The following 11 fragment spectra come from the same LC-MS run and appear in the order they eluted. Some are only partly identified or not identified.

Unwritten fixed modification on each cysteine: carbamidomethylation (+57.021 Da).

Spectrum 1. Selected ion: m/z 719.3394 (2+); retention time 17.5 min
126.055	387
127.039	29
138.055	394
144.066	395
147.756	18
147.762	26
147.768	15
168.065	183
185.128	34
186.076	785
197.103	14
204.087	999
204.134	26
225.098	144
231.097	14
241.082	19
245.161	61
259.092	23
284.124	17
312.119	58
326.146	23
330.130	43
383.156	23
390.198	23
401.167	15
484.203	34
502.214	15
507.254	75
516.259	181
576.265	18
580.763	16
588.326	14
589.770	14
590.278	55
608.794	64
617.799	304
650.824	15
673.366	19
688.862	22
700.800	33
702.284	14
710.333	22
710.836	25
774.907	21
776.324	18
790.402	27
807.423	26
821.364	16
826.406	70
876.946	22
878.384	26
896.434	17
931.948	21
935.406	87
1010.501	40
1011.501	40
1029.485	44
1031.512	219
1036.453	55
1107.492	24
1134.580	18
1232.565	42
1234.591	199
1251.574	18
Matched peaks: no ion series assigned
Assignment: unidentified

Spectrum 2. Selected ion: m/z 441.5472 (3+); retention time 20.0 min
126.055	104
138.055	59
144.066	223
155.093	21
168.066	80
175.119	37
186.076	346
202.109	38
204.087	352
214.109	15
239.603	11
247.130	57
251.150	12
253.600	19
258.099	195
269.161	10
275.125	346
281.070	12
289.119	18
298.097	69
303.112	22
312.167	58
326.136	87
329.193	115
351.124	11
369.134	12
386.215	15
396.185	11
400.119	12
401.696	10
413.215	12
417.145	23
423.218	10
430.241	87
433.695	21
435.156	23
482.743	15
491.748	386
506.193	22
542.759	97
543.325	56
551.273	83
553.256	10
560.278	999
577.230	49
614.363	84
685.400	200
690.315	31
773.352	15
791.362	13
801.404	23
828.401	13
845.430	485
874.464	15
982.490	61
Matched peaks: 175.119 = y(1), 329.193 = y(3), 430.241 = y(4), 543.325 = y(5), 614.363 = y(6), 685.400 = y(7), 845.430 = y(8), 423.218 = y(8)++, 982.490 = y(9), 491.748 = y(9)++, 275.125 = b(2), 435.156 = b(3), 506.193 = b(4), 253.600 = b(4)++, 577.230 = b(5), 289.119 = b(5)++, 690.315 = b(6), 791.362 = b(7), 396.185 = b(7)++, 312.167 = y(3)-NH3, 413.215 = y(4)-NH3, 828.401 = y(8)-NH3, 482.743 = y(9)-H2O++, 417.145 = b(3)-H2O, 773.352 = b(7)-H2O, 247.130 = a(2), 138.055 = HexNAc fragment, 144.066 = HexNAc fragment, 168.066 = HexNAc-2H2O, 186.076 = HexNAc-H2O, 204.087 = HexNAc, 560.278 = Y0++, 298.097 = int. HC, 303.112 = int. CAA, 369.134 = int. HCA
Assignment: HHCAAIT(+203.08)PGR 0.90
Mods: O-linked sugar of composition HexNAc1 on T7
Error: +0.0 ppm
From protein: Golgi apparatus protein 1 (GLG1, Q92896)
Location: 1077-1086
Species: Homo sapiens
Residues whose order the peaks leave open: P8-G9

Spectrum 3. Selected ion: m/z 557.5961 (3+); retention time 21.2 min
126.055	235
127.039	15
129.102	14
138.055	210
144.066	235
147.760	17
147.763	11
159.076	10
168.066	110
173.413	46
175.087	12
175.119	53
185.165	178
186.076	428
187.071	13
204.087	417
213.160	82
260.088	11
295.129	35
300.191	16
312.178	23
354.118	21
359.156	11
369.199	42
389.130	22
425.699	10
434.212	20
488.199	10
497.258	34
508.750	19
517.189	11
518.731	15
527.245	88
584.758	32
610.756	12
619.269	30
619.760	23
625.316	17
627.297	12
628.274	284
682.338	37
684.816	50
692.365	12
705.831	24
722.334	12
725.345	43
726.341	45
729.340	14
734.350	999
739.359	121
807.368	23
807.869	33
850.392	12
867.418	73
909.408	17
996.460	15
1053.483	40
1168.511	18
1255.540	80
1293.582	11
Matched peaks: 175.119 = y(1), 312.178 = y(2), 369.199 = y(3), 497.258 = y(4), 625.316 = y(5), 682.338 = y(6), 739.359 = y(7), 867.418 = y(8), 434.212 = y(8)++, 996.460 = y(9), 1053.483 = y(10), 527.245 = y(10)++, 1168.511 = y(11), 584.758 = y(11)++, 1255.540 = y(12), 628.274 = y(12)++, 684.816 = y(13)++, 213.160 = b(2), 300.191 = b(3), 729.340 = b(7), 1293.582 = b(13), 722.334 = y(7)-NH3, 850.392 = y(8)-NH3, 425.699 = y(8)-NH3++, 518.731 = y(10)-NH3++, 619.269 = y(12)-H2O++, 619.760 = y(12)-NH3++, 185.165 = a(2), 138.055 = HexNAc fragment, 144.066 = HexNAc fragment, 168.066 = HexNAc-2H2O, 186.076 = HexNAc-H2O, 204.087 = HexNAc, 734.350 = Y0++, 159.076 = int. GE-CO, 187.071 = int. GE, 260.088 = int. SDG, 389.130 = int. SDGE
Assignment: VIS(+203.08)DGEQGGQQGHR 0.90
Mods: O-linked sugar of composition HexNAc1 on S3
Error: +0.5 ppm
From protein: Solute carrier family 38 member 10 (SLC38A10, Q9HBR0)
Location: 963-976
Species: Homo sapiens
Residues whose order the peaks leave open: none

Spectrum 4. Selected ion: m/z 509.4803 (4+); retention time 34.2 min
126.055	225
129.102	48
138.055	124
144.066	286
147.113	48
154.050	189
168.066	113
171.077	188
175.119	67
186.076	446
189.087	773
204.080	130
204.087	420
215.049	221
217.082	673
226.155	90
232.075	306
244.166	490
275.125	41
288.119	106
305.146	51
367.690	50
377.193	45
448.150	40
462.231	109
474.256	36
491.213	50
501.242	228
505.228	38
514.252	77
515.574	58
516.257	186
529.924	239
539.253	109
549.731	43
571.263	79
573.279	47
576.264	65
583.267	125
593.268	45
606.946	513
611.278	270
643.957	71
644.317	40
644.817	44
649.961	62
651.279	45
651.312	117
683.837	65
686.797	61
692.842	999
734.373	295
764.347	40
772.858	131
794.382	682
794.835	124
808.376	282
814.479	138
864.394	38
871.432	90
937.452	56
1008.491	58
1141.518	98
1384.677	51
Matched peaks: 147.113 = y(1), 244.166 = y(2), 734.373 = y(6), 367.690 = y(6)++, 871.432 = y(7), 1008.491 = y(8), 573.279 = y(9)++, 644.317 = y(11)++, 1384.677 = y(12), 692.842 = y(12)++, 462.231 = y(12)+++, 772.858 = y(13)++, 515.574 = y(13)+++, 808.376 = y(14)++, 539.253 = y(14)+++, 217.082 = b(2), 288.119 = b(3), 448.150 = b(4), 549.731 = b(10)++, 794.835 = b(14)++, 129.102 = y(1)-H2O, 226.155 = y(2)-H2O, 683.837 = y(12)-H2O++, 764.347 = y(13)-NH3++, 189.087 = a(2), 138.055 = HexNAc fragment, 144.066 = HexNAc fragment, 168.066 = HexNAc-2H2O, 186.076 = HexNAc-H2O, 204.087 = HexNAc, 611.278 = Y0+++, 204.080 = int. AC-CO, 232.075 = int. AC, 275.125 = int. HH, 377.193 = int. PAAH, 491.213 = int. PTYE, 514.252 = int. PAAHH, 651.312 = int. PAAHHH, 644.817 = y(11)++ isotope
Assignment: SEACPAAHHHPTYEPK, carrying O-linked sugar of composition HexNAc1 (+203.079 Da) at an undetermined site 0.90

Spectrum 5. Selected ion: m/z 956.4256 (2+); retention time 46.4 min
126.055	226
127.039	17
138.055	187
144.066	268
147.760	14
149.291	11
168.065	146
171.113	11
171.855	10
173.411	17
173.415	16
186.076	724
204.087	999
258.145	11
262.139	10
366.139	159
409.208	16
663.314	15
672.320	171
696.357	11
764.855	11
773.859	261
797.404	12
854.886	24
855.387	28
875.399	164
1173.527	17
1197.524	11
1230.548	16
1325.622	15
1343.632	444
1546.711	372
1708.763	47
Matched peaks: 262.139 = y(2), 409.208 = y(3), 696.357 = y(6), 797.404 = y(7), 1173.527 = y(11), 1230.548 = y(12), 171.113 = b(2), 258.145 = b(3), 1197.524 = b(12), 138.055 = HexNAc fragment, 144.066 = HexNAc fragment, 168.065 = HexNAc-2H2O, 186.076 = HexNAc-H2O, 204.087 = HexNAc, 366.139 = HexHexNAc, 672.320 = Y0++, 773.859 = Y1++, 1343.632 = Y0, 1546.711 = Y1
Assignment: IGSSSDTSTVFDK and O-linked sugar of composition HexNAc2Hex1 (+568.212 Da), position not fixed by the fragments 0.90

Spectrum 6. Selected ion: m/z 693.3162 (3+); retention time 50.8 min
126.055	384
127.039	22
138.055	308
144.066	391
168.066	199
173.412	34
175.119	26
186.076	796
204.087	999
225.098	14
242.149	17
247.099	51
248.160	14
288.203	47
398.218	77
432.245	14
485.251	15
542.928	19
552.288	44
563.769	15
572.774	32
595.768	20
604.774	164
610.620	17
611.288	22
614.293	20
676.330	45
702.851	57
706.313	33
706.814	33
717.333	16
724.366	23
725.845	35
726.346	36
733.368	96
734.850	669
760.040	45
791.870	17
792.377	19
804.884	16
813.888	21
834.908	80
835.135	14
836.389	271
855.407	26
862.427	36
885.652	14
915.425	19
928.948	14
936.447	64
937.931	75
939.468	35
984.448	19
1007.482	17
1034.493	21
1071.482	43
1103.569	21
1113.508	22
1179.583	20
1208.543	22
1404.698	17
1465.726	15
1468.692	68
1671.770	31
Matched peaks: 175.119 = y(1), 724.366 = y(6), 855.407 = y(7), 984.448 = y(8), 1071.482 = y(9), 1208.543 = y(10), 604.774 = y(10)++, 398.218 = b(3), 485.251 = b(4), 614.293 = b(5), 1007.482 = y(9)-CH4SO, 572.774 = y(10)-CH4SO++, 595.768 = y(10)-H2O++, 138.055 = HexNAc fragment, 144.066 = HexNAc fragment, 168.066 = HexNAc-2H2O, 186.076 = HexNAc-H2O, 204.087 = HexNAc, 734.850 = Y0++, 836.389 = Y1++, 1468.692 = Y0, 1671.770 = Y1, 225.098 = int. HS
Assignment: FLHSEMTTLM(+15.99)SR plus O-linked sugar of composition HexNAc3 (+609.238 Da), site not determined 0.90

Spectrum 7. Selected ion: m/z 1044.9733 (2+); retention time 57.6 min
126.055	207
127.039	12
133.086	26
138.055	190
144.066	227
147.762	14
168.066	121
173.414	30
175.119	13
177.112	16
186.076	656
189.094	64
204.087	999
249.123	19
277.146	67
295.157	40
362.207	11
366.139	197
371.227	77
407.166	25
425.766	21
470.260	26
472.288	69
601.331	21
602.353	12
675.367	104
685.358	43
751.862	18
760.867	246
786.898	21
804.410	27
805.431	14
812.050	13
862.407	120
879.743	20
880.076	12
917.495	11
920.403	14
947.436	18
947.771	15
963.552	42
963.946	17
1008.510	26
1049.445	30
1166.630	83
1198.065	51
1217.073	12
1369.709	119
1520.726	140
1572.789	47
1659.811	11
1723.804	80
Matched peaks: no ion series assigned
Assignment: none found

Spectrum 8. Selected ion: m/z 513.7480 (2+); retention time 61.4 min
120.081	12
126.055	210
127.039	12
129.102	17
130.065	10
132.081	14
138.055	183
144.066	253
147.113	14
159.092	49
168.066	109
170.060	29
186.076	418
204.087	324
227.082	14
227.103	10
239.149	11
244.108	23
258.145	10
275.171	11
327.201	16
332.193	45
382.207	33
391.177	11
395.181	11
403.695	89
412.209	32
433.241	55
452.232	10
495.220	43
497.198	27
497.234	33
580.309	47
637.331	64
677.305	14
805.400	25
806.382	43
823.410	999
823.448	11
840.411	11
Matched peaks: 147.113 = y(1), 275.171 = y(2), 332.193 = y(3), 433.241 = y(4), 580.309 = y(5), 637.331 = y(6), 244.108 = b(2), 391.177 = b(3), 677.305 = b(6), 129.102 = y(1)-H2O, 258.145 = y(2)-NH3, 138.055 = HexNAc fragment, 144.066 = HexNAc fragment, 168.066 = HexNAc-2H2O, 186.076 = HexNAc-H2O, 204.087 = HexNAc, 412.209 = Y0++, 823.410 = Y0, 120.081 = imm. F, 159.092 = imm. W
Assignment: WGFT(+203.08)GQK 0.90
Mods: O-linked sugar of composition HexNAc1 on T4
Error: -0.4 ppm
From protein: UDP-glucose:glycoprotein glucosyltransferase 1 (UGGT1, Q9NYU2)
Location: 1238-1244
Species: Homo sapiens
Residues whose order the peaks leave open: none

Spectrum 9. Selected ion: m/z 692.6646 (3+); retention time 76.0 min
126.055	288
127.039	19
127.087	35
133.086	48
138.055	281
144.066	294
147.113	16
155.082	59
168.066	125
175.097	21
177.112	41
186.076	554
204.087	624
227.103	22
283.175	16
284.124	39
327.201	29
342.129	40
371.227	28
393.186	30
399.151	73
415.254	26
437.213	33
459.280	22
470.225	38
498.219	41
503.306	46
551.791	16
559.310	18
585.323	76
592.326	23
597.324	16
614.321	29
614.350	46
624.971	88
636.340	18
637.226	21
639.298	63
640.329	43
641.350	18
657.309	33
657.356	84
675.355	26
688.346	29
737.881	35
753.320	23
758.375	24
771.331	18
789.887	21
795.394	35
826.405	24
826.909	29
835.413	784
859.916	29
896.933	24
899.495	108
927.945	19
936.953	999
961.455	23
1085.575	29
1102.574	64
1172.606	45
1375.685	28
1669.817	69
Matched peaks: 147.113 = y(1), 559.310 = y(5), 899.495 = y(8), 1085.575 = y(9), 1172.606 = y(10), 636.340 = y(11)++, 758.375 = y(13)++, 155.082 = b(2), 284.124 = b(3), 399.151 = b(4), 498.219 = b(5), 771.331 = b(7), 753.320 = b(7)-H2O, 639.298 = b(12)-H2O++, 127.087 = a(2), 470.225 = a(5), 138.055 = HexNAc fragment, 144.066 = HexNAc fragment, 168.066 = HexNAc-2H2O, 186.076 = HexNAc-H2O, 204.087 = HexNAc, 624.971 = Y1+++, 835.413 = Y0++, 936.953 = Y1++, 1669.817 = Y0, 227.103 = int. PE, 342.129 = int. PED
Assignment: GPEDVSWPSRPSVEK and O-linked sugar of composition HexNAc2 (+406.159 Da), position not fixed by the fragments 0.90

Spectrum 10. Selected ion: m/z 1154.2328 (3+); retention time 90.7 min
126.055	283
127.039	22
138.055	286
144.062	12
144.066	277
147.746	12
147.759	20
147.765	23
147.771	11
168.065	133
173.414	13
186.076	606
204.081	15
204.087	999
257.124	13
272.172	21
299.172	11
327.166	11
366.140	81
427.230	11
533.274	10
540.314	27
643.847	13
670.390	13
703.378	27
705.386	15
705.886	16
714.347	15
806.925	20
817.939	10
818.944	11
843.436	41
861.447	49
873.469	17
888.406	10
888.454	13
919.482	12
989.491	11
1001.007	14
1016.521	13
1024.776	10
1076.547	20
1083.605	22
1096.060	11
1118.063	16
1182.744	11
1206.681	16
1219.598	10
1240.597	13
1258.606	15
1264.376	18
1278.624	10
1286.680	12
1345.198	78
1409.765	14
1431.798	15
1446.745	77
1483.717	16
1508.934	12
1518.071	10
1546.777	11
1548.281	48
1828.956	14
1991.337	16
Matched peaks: no ion series assigned
Assignment: no reliable match

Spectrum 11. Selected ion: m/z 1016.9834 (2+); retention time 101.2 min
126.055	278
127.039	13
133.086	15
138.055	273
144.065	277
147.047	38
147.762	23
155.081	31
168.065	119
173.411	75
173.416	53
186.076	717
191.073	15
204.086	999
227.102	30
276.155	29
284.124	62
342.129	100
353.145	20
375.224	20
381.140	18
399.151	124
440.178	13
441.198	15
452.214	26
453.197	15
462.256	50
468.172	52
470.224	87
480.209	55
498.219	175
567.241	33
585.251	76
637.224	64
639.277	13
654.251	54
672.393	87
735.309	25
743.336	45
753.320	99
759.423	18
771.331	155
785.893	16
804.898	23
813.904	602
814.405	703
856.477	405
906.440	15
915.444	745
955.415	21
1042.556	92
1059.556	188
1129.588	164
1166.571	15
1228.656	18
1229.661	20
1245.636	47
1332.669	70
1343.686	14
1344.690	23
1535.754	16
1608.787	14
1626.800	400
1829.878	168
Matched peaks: 276.155 = y(2), 375.224 = y(3), 462.256 = y(4), 672.393 = y(6), 759.423 = y(7), 856.477 = y(8), 1042.556 = y(9), 1129.588 = y(10), 1228.656 = y(11), 1343.686 = y(12), 155.081 = b(2), 284.124 = b(3), 399.151 = b(4), 498.219 = b(5), 585.251 = b(6), 771.331 = b(7), 955.415 = b(9), 381.140 = b(4)-H2O, 480.209 = b(5)-H2O, 567.241 = b(6)-H2O, 753.320 = b(7)-H2O, 470.224 = a(5), 743.336 = a(7), 138.055 = HexNAc fragment, 144.065 = HexNAc fragment, 168.065 = HexNAc-2H2O, 186.076 = HexNAc-H2O, 204.086 = HexNAc, 813.904 = Y0++, 915.444 = Y1++, 1626.800 = Y0, 1829.878 = Y1, 227.102 = int. PE, 342.129 = int. PED, 441.198 = int. PEDV, 814.405 = Y0++ isotope, 1229.661 = y(11) isotope
Assignment: GPEDVSWPSPLSVEK + O-linked sugar of composition HexNAc2 (+406.159 Da) (site open) 0.90

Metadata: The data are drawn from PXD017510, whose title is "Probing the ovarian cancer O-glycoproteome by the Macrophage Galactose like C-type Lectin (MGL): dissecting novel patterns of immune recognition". Organism: Homo sapiens. Sample conditions: strain: OVCAR-3; material: total cell lysate; genotype: COSMC knockout (SimpleCell); medium: RPMI 1640 with 10% fetal calf serum; health: ovarian cancer; extract: VVA lectin weak affinity chromatography Tn-glycopeptide enrichment. Cleaved with trypsin. MS instrument: Orbitrap Fusion | fragmentation: HCD.